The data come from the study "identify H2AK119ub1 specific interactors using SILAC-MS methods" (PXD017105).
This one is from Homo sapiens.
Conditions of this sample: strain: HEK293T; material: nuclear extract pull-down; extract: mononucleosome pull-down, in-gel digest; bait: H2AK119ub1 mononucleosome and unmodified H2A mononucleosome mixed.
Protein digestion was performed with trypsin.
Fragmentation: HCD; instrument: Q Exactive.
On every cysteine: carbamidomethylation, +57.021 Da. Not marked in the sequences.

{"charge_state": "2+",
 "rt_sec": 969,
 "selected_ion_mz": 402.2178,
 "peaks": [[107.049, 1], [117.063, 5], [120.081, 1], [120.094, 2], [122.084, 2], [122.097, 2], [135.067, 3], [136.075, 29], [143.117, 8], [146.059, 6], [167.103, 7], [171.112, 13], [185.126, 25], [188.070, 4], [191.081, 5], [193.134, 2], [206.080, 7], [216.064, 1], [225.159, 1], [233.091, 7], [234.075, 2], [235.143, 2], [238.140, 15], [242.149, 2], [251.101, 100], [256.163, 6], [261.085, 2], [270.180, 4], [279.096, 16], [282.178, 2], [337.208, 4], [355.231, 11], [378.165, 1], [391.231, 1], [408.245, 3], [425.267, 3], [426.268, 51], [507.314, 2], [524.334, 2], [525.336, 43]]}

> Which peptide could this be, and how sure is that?
DYVAVAR[Label:13C(6)15N(4)]
Chance of being right: 99%

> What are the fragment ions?
ion	m/z
imm Y	136.075
int. VA-CO	143.117
int. VA	171.112
y1	185.126
int. AVA	242.149
a2	251.101
y2	256.163
b2-H2O	261.085
int. VAV	270.180
b2	279.096
y3	355.231
b3	378.165
y4	426.268
y5	525.336

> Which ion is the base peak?
m/z 251.101, ion a2, the first 2 residues (DY), charge 1+, minus CO.

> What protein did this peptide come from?
DNA-dependent protein kinase catalytic subunit (PRKDC, P78527), residues 4076 to 4082.

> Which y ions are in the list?
y1, y2, y3, y4 and y5.